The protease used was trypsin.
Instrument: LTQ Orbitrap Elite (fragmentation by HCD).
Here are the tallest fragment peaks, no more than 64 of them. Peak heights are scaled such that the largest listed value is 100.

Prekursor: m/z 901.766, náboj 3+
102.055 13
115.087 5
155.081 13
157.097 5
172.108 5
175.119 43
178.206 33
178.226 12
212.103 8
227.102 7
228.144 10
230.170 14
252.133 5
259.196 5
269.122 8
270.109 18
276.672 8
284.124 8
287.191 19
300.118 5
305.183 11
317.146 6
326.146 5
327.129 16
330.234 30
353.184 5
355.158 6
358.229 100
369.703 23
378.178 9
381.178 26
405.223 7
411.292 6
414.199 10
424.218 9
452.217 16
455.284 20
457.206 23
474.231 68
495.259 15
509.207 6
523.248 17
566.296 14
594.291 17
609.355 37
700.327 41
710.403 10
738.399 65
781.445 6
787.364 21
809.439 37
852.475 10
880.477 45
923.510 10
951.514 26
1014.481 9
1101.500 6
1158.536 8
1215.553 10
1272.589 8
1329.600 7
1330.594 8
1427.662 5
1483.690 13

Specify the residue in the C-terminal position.
Residue: arginine (R).

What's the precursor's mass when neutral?
2702.276 Da; that is (m/z − 1.00728) times 3.

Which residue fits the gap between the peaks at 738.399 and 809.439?
Gap: 71.040 | Match: alanine (A) | Residue mass: 71.037

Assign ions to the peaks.
  175.119 y(1)
  474.231 y(4)
  700.327 y(6)
  787.364 y(7)
  1014.481 y(10)
  1101.500 y(11)
  1158.536 y(12)
  1215.553 y(13)
  1272.589 y(14)
  1329.600 y(15)
  1483.690 y(17)
  287.191 b(1)
  358.229 b(2)
  455.284 b(3)
  609.355 b(5)
  738.399 b(6)
  809.439 b(7)
  880.477 b(8)
  951.514 b(9)
  457.206 y(4)-NH3
  259.196 a(1)
  330.234 a(2)
  710.403 a(6)
  781.445 a(7)
  852.475 a(8)
  923.510 a(9)
  155.081 internal-PG
  212.103 internal-GPG
  227.102 internal-PE
  252.133 internal-PPG
  269.122 internal-GPGG
  270.109 internal-PGD
  284.124 internal-PGE
  300.118 internal-PSD
  326.146 internal-PGGGG
  327.129 internal-PGDG
  355.158 internal-PGEA
  381.178 internal-PPGE
  452.217 internal-PPGEA
  523.248 internal-PPGEAA
  102.055 imm E
  230.170 cleaved tag
  1330.594 y(15) iso1

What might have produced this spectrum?
(tmt)-GAPPGEAAAPGDGPGGGGSGGLSPEPSDR
Probability correct: 0.99

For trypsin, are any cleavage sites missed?
None present.

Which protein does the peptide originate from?
Starch-binding domain-containing protein 1 (Stbd1, Q8C7E7), residues 42 to 70.

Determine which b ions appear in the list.
b1, b2, b3, b5, b6, b7, b8 and b9.